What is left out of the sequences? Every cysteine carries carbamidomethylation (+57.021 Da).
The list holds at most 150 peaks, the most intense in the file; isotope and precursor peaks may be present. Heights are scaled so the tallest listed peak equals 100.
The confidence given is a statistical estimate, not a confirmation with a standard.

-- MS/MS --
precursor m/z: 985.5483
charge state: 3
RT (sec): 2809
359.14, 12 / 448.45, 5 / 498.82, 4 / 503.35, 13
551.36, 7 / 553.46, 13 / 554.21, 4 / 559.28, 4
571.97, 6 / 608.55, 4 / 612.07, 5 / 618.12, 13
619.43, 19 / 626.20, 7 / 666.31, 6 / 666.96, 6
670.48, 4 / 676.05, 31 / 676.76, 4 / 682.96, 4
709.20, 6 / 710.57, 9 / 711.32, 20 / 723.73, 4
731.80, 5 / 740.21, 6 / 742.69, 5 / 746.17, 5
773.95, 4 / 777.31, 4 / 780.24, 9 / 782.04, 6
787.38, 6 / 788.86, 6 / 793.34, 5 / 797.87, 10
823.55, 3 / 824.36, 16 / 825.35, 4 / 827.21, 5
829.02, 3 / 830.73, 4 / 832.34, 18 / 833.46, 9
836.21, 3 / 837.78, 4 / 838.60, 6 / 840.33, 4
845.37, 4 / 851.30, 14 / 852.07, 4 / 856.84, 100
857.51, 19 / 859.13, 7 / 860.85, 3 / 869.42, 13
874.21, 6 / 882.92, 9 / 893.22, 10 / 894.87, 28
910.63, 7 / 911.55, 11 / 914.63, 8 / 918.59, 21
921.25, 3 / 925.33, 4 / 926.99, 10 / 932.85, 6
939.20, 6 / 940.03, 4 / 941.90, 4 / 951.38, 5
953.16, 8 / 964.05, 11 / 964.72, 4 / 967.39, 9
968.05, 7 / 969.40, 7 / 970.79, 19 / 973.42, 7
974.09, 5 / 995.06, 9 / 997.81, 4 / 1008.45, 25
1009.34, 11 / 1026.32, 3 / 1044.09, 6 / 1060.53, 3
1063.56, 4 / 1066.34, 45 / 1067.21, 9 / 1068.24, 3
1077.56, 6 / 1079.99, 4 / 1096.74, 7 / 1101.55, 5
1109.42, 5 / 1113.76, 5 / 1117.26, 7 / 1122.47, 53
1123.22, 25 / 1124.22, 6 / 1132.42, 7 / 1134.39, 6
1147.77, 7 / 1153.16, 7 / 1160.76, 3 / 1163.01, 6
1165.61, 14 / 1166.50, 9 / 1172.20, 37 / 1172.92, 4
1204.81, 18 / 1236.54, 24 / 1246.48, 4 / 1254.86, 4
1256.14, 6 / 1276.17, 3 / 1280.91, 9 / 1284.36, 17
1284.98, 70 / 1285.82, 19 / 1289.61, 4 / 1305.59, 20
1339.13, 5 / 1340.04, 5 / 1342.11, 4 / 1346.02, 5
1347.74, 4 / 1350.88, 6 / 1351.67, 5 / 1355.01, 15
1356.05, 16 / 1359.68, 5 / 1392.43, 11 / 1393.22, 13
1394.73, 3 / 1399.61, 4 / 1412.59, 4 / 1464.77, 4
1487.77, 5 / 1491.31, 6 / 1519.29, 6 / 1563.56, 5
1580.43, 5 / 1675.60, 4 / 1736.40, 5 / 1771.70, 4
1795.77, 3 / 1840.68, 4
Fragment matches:
359.14 a4
503.35 y4
618.12 y5
676.05 b14 2+
711.32 b7
824.36 b8
832.34 y7
833.46 y7 iso1
856.84 y25 3+
894.87 y17 2+
1008.45 y20 2+
1066.34 y21 2+
1122.47 y22 2+
1172.20 y23 2+
1236.54 y24 2+
1284.98 y25 2+
1305.59 y12
1355.01 b27 2+
Top hit: TGDIPKVLN[Deamidated]GLGIAIVSTSEGVITDKEAR (0.98)
Modifications: deamidation on N9
Monoisotopic mass: 2953.5972 Da
Precursor error: +8.8 ppm
Intensity explained: 38%
Bond coverage: 13 of 28
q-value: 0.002
Protein match: Small ribosomal subunit protein uS8 (rpsH, A0A2T5IPA9)

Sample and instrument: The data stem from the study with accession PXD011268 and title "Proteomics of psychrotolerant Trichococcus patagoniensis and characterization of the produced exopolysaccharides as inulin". Origin (species): Trichococcus patagoniensis. Recorded for this sample: strain: DSM 18806T; material: cells; treatment: growth at 0 °C; extract: French press lysate, in-gel tryptic digest; fraction: gel slice d. The protein sample was treated with trypsin for digestion. Tandem mass spectra were obtained on LTQ Orbitrap by means of CID fragmentation. Fragment masses are of low resolution, good to about 0.5 m/z.